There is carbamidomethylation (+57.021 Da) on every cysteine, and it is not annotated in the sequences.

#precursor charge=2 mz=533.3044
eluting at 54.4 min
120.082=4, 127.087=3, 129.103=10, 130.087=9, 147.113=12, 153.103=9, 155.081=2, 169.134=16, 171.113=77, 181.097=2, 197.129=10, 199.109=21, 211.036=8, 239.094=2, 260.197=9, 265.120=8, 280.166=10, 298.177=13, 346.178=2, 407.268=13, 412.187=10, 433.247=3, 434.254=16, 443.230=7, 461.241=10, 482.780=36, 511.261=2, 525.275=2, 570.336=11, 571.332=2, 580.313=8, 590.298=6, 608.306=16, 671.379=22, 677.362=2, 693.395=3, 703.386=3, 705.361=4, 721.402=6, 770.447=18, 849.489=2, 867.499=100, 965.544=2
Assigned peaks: F immonium at 120.082, y1-H2O at 129.103, y1-NH3 at 130.087, y1 at 147.113, PV-CO internal at 169.134, a2 at 171.113, b2-H2O at 181.097, PV internal at 197.129, b2 at 199.109, y2 at 260.197, TY internal at 265.120, PVT-H2O internal at 280.166, PVT internal at 298.177, y3 at 407.268, TYF internal at 412.187, y7++ at 434.254, PVTY internal at 461.241, y8++ at 482.780, VTYF internal at 511.261, TYFL internal at 525.275, y4 at 570.336, PVTYF internal at 608.306, y5 at 671.379, PPVTYF internal at 705.361, y6 at 770.447, y7-H2O at 849.489, y7 at 867.499
ID: TPPVTYFLK, almost certain, 99%
Formula: C53H80N10O13; Theoretical neutral mass: 1064.5906 Da; Precursor error: +3.4 ppm; Explained intensity: 87%; Protein match: Large ribosomal subunit protein uL11 (rplK, Q57CP4); Position in protein: 73-81; Organism: Brucella abortus; Measured neutral mass: 1064.594 Da; Residues the ladder does not order: none

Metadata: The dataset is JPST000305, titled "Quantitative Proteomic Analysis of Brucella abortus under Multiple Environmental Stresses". organism=Brucella abortus. Sample conditions: strain: 104-M; material: cells. Protease for the digest: trypsin. Instrument: Q Exactive.